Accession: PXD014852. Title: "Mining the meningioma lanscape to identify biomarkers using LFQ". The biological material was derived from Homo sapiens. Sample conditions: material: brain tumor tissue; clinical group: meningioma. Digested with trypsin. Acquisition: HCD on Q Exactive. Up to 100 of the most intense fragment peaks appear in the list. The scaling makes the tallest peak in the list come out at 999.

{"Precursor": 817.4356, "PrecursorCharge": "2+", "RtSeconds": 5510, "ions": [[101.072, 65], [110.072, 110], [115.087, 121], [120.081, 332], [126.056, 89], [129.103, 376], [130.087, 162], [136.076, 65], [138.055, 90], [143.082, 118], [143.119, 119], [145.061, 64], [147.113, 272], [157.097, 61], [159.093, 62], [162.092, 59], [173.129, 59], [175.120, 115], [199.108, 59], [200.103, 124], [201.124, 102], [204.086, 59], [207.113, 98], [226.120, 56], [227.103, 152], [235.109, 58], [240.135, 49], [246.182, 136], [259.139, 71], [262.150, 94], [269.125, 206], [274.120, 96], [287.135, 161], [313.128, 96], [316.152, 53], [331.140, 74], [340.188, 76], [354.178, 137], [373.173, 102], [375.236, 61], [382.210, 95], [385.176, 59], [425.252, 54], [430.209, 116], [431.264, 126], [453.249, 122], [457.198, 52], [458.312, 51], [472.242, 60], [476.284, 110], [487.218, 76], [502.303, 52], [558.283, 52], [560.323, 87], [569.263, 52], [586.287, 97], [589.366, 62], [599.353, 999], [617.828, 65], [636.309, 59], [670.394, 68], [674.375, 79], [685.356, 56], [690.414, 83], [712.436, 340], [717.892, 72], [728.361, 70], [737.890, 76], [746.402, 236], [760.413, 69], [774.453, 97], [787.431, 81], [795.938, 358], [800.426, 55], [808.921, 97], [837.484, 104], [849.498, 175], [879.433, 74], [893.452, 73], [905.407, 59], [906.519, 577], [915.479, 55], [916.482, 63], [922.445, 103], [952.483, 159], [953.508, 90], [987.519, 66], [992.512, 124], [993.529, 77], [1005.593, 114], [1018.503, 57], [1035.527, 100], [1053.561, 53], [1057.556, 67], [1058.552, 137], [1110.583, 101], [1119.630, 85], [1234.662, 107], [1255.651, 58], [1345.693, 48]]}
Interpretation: [Carbamyl]-VGSLDNVGHLPAGGAVK
Estimated confidence: 0.80
Alternatives: none found
Identified fragments: {"H immonium": 110.072, "a1+": 115.087, "y1-H2O+": 129.103, "y1-NH3+": 130.087, "b1+": 143.082, "internal GS": 145.061, "y1+": 147.113, "internal VG": 157.097, "internal SL-CO": 173.129, "b2+": 200.103, "internal SL": 201.124, "internal PAG": 226.120, "y2+": 246.182, "a3+": 259.139, "b3-H2O+": 269.125, "b3+": 287.135, "internal SLD": 316.152, "internal PAGGA": 354.178, "internal GSLD": 373.173, "b4-H2O+": 382.210, "y9++": 425.252, "y5+": 431.264, "internal PAGGAV": 453.249, "y6+": 502.303, "b11-NH3++": 558.283, "y12++": 560.323, "y7+": 599.353, "y13++": 617.828, "y14++": 674.375, "y8+": 712.436, "y15++": 717.892, "b7+": 728.361, "y16-NH3++": 737.890, "y16++": 746.402, "precursor-NH3++": 808.921, "y9+": 849.498, "b9-NH3+": 905.407, "y10+": 906.519, "b9+": 922.445, "y11+": 1005.593, "b10-NH3+": 1018.503, "b10+": 1035.527, "y12+": 1119.630, "y13+": 1234.662}